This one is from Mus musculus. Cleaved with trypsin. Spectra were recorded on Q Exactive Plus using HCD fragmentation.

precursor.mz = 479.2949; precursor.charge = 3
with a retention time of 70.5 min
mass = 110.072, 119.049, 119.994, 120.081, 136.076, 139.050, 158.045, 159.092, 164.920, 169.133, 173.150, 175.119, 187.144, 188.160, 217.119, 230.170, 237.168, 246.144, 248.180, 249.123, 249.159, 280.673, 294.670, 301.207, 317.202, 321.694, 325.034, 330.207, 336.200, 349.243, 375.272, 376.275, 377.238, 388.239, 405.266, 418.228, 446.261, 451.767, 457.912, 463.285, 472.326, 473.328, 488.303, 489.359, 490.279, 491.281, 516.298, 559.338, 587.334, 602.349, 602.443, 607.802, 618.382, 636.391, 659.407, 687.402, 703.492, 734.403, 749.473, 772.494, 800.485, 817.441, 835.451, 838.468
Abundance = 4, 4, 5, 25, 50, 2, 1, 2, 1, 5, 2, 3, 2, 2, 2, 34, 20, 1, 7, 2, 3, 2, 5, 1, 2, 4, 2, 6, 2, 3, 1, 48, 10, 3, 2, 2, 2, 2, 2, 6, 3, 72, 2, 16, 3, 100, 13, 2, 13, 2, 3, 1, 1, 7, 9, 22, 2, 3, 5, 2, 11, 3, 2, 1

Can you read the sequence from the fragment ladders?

The precursor ion at m/z 479.2949 carries charge 3+, so its neutral mass is 1434.863 Da.

The y series goes from the C-terminus, and its starting value is water plus a proton (19.018):
y1 376.275: +357.257 = K(+229.16)
y2 473.328: +97.053 = P
y3 636.391: +163.063 = Y
y4 749.473: +113.082 = L/I
Remaining mass between the last y ion and MH+: 686.40 = residues not identified by this step

b fragments, read from the N-terminus, starting with one proton (1.007):
b1 377.238: +376.231 = F with the terminal +229.16
b2 491.281: +114.043 = N
b4 687.402: +196.121 = maybe P + V; order not shown
b5 800.485: +113.083 = L/I
Mass difference, last b ion to MH+ minus H2O: 617.37 = residues not identified by this step

Reading, N- to C-terminus: (tmt)-FN(196.121 Da)LYPK(tmt) (unresolved stretches are given as masses). Each L may be isoleucine.

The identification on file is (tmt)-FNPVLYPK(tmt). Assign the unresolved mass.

196.121 = PV (calculated 196.121)
Its calculated mass is 1434.864 Da, and the precursor gives 1434.863.

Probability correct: 99%
Peaks accounted for:
- immonium F, 120.081
- immonium Y, 136.076
- intact tag, 230.170
- y2^2, 237.168
- a1, 349.243
- y1, 376.275
- b1, 377.238
- a2, 463.285
- y2, 473.328
- b2, 491.281
- y3-H2O, 618.382
- y3, 636.391
- a4, 659.407
- b4, 687.402
- y4, 749.473
- a5, 772.494
- b5, 800.485